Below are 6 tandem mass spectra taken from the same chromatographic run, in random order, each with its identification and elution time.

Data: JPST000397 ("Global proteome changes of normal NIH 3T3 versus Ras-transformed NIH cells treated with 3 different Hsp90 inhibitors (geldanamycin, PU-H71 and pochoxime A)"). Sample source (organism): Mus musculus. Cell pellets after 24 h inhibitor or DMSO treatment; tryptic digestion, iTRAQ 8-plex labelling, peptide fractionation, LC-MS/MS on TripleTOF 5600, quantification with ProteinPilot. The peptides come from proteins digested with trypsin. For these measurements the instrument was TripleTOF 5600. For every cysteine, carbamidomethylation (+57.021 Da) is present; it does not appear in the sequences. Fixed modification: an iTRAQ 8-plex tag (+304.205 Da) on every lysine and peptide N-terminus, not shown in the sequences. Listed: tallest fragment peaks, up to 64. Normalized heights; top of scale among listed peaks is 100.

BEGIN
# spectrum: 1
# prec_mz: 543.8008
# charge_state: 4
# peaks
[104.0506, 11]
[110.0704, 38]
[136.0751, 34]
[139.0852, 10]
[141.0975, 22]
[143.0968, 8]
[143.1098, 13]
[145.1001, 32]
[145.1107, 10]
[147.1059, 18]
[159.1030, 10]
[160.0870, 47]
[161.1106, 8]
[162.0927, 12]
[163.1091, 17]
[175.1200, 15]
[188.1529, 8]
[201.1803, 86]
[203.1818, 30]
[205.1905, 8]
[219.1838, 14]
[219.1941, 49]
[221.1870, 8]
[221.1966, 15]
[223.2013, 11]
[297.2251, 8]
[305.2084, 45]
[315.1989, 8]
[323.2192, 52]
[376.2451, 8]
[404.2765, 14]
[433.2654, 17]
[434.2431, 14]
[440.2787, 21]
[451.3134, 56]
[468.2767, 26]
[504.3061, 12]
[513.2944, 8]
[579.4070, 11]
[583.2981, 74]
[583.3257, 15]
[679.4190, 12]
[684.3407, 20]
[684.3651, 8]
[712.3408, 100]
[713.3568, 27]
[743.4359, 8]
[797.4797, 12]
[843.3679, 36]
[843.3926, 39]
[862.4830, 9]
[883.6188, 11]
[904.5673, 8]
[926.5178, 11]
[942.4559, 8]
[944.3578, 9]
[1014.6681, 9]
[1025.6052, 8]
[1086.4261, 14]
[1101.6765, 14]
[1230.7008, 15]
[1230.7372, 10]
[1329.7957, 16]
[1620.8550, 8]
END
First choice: YDEMVESMKK
Conf.: secure, 99%
Peak identities: 104.05 [immonium M], 136.08 [immonium Y], 440.28 [a1], 451.31 [y1], 468.28 [b1], 583.30 [b2], 684.34 [a3], 712.34 [b3], 843.39 [b4], 883.62 [y2], 942.46 [b5], 1014.67 [y3], 1101.68 [y4], 1230.74 [y5], 1329.80 [y6]
tR = 31.6 min

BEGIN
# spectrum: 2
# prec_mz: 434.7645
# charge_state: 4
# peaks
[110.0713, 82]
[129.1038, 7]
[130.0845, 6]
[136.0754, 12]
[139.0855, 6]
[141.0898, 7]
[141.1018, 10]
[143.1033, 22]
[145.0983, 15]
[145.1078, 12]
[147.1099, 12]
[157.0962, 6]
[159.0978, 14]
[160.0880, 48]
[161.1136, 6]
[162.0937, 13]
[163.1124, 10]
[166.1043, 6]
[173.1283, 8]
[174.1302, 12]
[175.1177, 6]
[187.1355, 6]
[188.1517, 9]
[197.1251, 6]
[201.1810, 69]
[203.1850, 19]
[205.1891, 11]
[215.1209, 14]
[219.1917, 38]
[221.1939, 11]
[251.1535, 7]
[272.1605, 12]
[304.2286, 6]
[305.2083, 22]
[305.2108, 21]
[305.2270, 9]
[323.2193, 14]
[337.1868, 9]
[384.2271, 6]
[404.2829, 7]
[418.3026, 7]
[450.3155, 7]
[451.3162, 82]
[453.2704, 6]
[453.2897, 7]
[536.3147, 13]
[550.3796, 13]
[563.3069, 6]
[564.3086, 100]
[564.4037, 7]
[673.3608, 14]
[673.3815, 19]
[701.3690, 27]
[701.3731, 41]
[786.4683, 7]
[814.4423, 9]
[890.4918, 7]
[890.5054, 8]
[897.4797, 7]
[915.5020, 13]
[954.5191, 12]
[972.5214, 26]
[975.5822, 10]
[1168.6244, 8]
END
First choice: MQHITGLTVK
Conf.: secure, 99%
Peak identities: 110.07 [immonium H], 272.16 [int(ITG)], 305.21 [intact tag], 451.32 [y1], 536.31 [a2], 550.38 [y2], 564.31 [b2], 673.38 [a3], 701.37 [b3], 814.44 [b4], 897.48 [b5-H2O], 915.50 [b5], 954.52 [b6-H2O], 972.52 [b6], 1168.62 [b8-H2O]
tR = 26.7 min

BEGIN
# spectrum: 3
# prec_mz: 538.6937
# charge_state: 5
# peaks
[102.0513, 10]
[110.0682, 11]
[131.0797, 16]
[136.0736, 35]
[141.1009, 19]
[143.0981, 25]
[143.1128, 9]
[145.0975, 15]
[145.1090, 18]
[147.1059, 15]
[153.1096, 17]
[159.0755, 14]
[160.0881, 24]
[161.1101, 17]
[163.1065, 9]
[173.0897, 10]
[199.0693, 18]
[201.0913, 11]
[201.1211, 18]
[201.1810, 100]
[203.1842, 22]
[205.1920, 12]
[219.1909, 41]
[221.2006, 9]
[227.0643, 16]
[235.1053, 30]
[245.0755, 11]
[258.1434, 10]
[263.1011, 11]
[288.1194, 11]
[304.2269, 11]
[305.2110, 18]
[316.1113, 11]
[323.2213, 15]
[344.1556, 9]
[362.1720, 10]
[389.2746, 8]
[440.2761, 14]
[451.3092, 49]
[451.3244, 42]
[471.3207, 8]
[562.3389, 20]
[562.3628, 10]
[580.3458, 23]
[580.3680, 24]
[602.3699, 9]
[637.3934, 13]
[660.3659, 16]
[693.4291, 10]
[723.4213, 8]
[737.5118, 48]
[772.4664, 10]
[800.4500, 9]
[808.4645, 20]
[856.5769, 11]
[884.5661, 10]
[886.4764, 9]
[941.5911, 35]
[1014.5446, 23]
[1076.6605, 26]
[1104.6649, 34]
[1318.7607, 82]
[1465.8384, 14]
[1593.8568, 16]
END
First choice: KFGYVDFESAEDLEK
Conf.: secure, 99%
Peak identities: 136.07 [immonium Y], 288.12 [int(ESA)], 305.21 [intact tag], 316.11 [int(AED)], 362.17 [int(VDF)], 451.32 [y1], 580.37 [y2], 602.37 [b5++], 737.51 [b1], 808.46 [y4], 856.58 [a2], 884.57 [b2], 941.59 [b3], 1104.66 [b4], 1318.76 [b6], 1465.84 [b7]
tR = 38.3 min

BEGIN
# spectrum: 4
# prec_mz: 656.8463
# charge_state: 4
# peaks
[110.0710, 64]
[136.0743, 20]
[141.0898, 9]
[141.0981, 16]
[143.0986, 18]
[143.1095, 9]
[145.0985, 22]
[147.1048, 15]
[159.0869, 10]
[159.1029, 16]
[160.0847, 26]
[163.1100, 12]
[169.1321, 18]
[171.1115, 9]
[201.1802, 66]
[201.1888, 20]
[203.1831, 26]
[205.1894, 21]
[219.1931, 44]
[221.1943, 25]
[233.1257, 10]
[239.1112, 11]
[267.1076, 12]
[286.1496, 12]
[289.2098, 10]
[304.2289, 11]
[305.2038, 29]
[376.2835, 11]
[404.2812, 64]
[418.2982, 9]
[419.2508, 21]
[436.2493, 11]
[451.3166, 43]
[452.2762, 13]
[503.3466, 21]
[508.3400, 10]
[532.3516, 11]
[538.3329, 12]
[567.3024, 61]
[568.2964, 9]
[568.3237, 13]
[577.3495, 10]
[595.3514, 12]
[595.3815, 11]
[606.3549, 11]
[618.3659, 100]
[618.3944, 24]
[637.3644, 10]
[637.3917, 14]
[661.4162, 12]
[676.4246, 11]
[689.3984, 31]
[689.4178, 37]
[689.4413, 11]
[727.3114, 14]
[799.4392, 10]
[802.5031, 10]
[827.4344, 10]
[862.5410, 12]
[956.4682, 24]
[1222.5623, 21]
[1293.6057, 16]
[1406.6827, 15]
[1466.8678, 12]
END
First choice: FDPYEHEALFHTPVEGK
Conf.: secure, 99%
Peak identities: 110.07 [immonium H], 136.07 [immonium Y], 451.32 [y1], 452.28 [b1], 508.34 [y2], 567.30 [b2], 637.39 [y3], 827.43 [b4], 956.47 [b5], 1222.56 [b7], 1293.61 [b8], 1406.68 [b9]
tR = 35.1 min

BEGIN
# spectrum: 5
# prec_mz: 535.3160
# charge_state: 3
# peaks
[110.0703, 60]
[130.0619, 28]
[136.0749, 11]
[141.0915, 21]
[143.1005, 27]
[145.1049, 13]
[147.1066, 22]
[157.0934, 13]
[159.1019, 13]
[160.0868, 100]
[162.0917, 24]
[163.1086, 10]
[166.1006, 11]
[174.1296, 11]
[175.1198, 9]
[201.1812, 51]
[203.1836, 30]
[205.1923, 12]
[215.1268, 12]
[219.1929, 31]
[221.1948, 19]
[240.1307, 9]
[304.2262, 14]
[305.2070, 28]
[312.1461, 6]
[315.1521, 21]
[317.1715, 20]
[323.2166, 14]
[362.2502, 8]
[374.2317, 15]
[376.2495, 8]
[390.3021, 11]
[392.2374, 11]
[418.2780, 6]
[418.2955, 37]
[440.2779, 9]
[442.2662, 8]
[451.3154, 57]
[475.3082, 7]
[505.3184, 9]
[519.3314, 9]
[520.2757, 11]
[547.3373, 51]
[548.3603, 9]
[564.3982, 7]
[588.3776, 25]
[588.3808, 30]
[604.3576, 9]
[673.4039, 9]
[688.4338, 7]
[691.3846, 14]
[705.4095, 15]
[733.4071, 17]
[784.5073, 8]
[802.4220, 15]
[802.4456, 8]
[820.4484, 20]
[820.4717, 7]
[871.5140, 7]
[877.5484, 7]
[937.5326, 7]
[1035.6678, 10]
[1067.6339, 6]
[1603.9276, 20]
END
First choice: LEWSPVHK
Conf.: secure, 99%
Peak identities: 110.07 [immonium H], 390.30 [a1], 418.30 [b1], 451.32 [y1], 547.34 [b2], 588.38 [y2], 733.41 [b3], 784.51 [y4], 802.45 [b4-H2O], 820.45 [b4], 871.51 [y5], 1603.93 [precursor]
tR = 29.9 min

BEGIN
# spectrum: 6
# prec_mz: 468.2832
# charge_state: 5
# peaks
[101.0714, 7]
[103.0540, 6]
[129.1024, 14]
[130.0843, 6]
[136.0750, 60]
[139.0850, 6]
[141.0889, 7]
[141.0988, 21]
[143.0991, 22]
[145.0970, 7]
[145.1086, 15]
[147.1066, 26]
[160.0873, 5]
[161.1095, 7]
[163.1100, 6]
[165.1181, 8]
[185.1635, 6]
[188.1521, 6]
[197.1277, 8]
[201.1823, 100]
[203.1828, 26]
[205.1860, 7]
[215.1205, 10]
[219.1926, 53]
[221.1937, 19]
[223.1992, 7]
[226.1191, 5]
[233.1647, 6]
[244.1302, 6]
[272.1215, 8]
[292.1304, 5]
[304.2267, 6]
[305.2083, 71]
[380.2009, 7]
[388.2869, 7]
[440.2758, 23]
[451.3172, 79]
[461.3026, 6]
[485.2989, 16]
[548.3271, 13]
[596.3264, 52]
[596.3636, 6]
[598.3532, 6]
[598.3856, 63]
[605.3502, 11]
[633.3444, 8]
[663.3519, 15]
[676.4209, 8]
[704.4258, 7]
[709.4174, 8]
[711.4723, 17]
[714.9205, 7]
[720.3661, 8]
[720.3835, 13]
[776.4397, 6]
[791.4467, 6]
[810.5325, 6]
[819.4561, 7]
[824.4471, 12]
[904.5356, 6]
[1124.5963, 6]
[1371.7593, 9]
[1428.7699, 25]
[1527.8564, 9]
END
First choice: YQLDKDGVVLFK
Conf.: secure, 99%
Peak identities: 101.07 [immonium Q], 136.08 [immonium Y], 272.12 [int(DGV)], 440.28 [a1], 451.32 [y1], 596.33 [b2], 598.39 [y2], 605.35 [int(KDG)], 704.43 [int(KDGV)], 709.42 [b3], 711.47 [y3], 720.38 [int(DKDG)], 776.44 [int(LDKD)], 810.53 [y4], 824.45 [b4], 1371.76 [b6], 1428.77 [b7], 1527.86 [b8]
tR = 36.5 min